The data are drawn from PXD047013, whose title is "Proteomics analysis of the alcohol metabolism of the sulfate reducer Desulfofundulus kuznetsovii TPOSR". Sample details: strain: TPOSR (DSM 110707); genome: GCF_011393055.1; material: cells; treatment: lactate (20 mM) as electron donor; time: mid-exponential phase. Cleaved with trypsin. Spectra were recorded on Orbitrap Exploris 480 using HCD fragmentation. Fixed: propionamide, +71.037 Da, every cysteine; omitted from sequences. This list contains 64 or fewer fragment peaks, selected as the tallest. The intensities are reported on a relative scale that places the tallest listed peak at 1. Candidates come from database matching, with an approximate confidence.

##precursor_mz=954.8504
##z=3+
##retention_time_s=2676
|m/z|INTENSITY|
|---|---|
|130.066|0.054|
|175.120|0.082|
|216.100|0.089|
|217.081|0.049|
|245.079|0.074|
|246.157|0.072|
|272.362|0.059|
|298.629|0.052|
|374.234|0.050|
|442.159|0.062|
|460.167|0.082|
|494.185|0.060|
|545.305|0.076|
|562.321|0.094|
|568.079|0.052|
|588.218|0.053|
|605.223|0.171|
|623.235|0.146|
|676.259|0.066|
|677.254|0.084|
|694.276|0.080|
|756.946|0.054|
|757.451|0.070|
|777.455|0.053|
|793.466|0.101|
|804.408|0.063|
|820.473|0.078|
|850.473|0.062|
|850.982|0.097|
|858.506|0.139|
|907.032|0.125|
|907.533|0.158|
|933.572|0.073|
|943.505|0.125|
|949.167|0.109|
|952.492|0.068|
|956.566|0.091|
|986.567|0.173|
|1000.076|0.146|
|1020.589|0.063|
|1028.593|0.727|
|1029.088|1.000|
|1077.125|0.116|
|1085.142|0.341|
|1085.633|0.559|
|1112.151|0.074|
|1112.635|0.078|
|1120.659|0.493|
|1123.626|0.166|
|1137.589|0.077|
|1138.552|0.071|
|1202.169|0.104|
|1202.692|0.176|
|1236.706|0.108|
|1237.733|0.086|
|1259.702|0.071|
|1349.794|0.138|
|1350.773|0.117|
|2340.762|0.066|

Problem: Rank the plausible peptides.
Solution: EDTNYALGSVLNHVLLHQTVIGLEAR, very high

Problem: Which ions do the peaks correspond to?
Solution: y1 at 175.120 | internal TN at 216.100 | a2 at 217.081 | b2 at 245.079 | y2 at 246.157 | b4-H2O at 442.159 | b4 at 460.167 | y5 at 545.305 | y10²⁺ at 562.321 | b5-H2O at 605.223 | b5 at 623.235 | b6-H2O at 676.259 | b6-NH3 at 677.254 | b6 at 694.276 | y7 at 757.451 | y14²⁺ at 793.466 | y15²⁺ at 850.473 | y15²⁺ isotope at 850.982 | y8 at 858.506 | y16²⁺ at 907.032 | y16²⁺ isotope at 907.533 | precursor-NH3³⁺ at 949.167 | y17²⁺ at 956.566 | y9 at 986.567 | y18²⁺ at 1000.076 | y19²⁺ at 1028.593 | y19²⁺ isotope at 1029.088 | y20²⁺ at 1085.142 | y21-NH3²⁺ at 1112.151 | y21²⁺ at 1120.659 | y10 at 1123.626 | y22²⁺ at 1202.169 | y11 at 1236.706 | y12 at 1349.794